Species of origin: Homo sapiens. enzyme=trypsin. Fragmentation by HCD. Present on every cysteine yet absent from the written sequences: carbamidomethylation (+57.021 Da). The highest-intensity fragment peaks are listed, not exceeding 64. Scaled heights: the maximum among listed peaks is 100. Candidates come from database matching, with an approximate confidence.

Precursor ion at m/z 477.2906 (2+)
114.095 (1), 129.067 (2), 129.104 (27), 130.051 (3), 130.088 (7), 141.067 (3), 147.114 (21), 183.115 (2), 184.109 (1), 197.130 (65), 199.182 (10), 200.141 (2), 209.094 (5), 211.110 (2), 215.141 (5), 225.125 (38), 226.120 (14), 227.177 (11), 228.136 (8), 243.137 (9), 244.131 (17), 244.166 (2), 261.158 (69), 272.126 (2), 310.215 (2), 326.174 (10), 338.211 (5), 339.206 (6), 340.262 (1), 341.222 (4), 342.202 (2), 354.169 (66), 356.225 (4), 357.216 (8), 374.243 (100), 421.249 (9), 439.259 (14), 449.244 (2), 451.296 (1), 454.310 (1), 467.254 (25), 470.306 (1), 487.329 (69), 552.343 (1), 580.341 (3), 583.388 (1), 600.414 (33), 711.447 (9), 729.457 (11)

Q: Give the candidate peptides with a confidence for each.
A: (-17.03)-QLELILNK (high)

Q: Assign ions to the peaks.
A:
374.243,y(3)
487.329,y(4)
261.158,y(2)
354.169,b(3)
197.130,a(2)
225.125,b(2)
600.414,y(5)
129.104,y(1)-H2O
467.254,b(4)
147.114,y(1)
244.131,y(2)-NH3
439.259,a(4)
729.457,y(6)
227.177,internal LI
326.174,a(3)
199.182,internal LI-CO
243.137,internal LE
711.447,y(6)-H2O
228.136,internal LN
357.216,y(3)-NH3
130.088,y(1)-NH3
215.141,internal LE-CO
341.222,internal ILN
356.225,y(6)-H2O^2
580.341,b(5)
449.244,b(4)-H2O
244.166,y(4)^2
200.141,internal LN-CO
470.306,y(4)-NH3
552.343,a(5)
340.262,internal LIL
583.388,y(5)-NH3
454.310,internal LILN